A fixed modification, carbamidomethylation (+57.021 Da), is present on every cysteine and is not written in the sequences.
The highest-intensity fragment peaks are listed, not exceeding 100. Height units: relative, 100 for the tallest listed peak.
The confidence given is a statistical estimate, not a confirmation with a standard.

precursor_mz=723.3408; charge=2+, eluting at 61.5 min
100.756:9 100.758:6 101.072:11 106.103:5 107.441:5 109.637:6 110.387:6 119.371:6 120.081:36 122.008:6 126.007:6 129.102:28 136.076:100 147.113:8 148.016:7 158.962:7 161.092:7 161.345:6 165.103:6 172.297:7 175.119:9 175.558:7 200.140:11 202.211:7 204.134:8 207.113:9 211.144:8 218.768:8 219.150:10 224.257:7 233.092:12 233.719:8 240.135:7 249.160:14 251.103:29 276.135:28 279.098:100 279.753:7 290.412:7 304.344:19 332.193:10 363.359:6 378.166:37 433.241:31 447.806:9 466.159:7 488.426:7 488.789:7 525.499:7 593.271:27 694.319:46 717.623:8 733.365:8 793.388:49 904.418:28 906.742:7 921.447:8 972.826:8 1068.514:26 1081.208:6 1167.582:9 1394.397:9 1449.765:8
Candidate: YDVFQVTCTQGK
Estimated probability: 0.99
Cleavages seen: 10 of 11 | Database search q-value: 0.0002 | Neutral mass: 1444.667 Da | Order not shown by the fragments: Y1-D2
Peak labels: [(101.072, "imm(Q)"), (120.081, "imm(F)"), (129.102, "y1-H2O"), (136.076, "imm(Y)"), (147.113, "y1"), (204.134, "y2"), (251.103, "a2"), (276.135, "int(FQ)"), (279.098, "b2"), (332.193, "y3"), (378.166, "b3"), (433.241, "y4"), (593.271, "y5"), (694.319, "y6"), (793.388, "y7"), (904.418, "y8-NH3"), (921.447, "y8"), (1068.514, "y9"), (1167.582, "y10")]

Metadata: The digest was prepared with trypsin. The instrument in this experiment was Q Exactive.